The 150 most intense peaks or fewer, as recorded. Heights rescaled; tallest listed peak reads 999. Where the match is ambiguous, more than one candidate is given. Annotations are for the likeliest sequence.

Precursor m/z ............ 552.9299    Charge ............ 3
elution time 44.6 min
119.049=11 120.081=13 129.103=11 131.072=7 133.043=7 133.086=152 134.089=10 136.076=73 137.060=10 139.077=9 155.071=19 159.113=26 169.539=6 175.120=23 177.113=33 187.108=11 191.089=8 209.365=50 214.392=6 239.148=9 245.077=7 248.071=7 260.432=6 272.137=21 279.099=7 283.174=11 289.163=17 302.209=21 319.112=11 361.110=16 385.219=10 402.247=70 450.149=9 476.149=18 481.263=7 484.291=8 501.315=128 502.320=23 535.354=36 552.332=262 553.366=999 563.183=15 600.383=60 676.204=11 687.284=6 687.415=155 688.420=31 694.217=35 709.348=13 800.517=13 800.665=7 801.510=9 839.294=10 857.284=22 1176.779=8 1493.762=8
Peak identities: 175.120 is y1 +R; 289.163 is y2 +N; 402.247 is y3 +L; 501.315 is y4 +V; 600.383 is y5 +V; 687.415 is y6 +S; 450.149 is b4; 694.217 is b6 +ED; 857.284 is b7 +Y; 272.137 is y2-NH3; 385.219 is y3-NH3; 484.291 is y4-NH3; 676.204 is b6-H2O; 159.113 is int(SV-CO); 187.108 is int(SV); 245.077 is int(ED); 248.071 is int(SC[Carbamidomethyl]); 279.099 is int(DY); 476.149 is int(C[Carbamidomethyl]AED); 133.043 is immonium C(cam); 136.076 is immonium Y; 502.320 is y4 13C; 688.420 is y6 13C
First choice: MSC[Carbamidomethyl]AEDYLSVVLNR (confidence 0.99)
Error: +1.9 ppm | Bonds covered: 9 of 13 | Measured neutral mass: 1655.768 Da | Order not fixed by the main ion series: M1-A4, E5-D6

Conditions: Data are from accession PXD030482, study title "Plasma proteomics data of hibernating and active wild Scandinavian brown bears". Derived from Ursus arctos arctos. Recorded for this sample: material: blood plasma (EDTA); extract: 50K MWCO filter permeate. The enzyme used for digestion was trypsin. MS instrument: Q Exactive HF | fragmentation: HCD.